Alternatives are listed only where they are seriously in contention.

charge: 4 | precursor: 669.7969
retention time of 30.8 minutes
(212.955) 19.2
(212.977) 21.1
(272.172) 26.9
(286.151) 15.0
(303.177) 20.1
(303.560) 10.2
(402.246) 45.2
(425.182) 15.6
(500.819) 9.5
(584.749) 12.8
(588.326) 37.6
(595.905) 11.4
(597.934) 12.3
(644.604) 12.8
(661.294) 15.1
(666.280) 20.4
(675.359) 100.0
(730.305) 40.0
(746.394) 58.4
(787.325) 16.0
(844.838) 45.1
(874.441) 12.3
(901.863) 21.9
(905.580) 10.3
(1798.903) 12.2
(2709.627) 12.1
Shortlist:
1. GTEHEEAEREYQNDNQASWVQR (prob. 99%)
Mods: none | Mass error: -0.4 ppm | Intensity explained: 73% | Bonds covered: 12 of 21 | Source protein: Cytosolic phospholipase A2 (PLA2G4A, A4IFJ5) | Protein positions: 446-467 | Taxon: Bos taurus
Peak annotations: y5 675.359 | y6 746.394 | y3 402.246 | b14++ 844.838 | b12++ 730.305 | y4 588.326 | b15++ 901.863 | b11++ 666.280 | y2 303.177 | b13++ 787.325 | b4 425.182 | y2-NH3 286.151 | b10++ 584.749 | y7 874.441

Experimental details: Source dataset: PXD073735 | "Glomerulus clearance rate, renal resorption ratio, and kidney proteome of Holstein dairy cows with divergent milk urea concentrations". Sample origin: Bos taurus. Sample details: strain: German Holstein; material: kidney cortex and medulla; medium: total mixed ration, 15% crude protein. Proteins were digested with trypsin. Spectrometer: Q Exactive HF.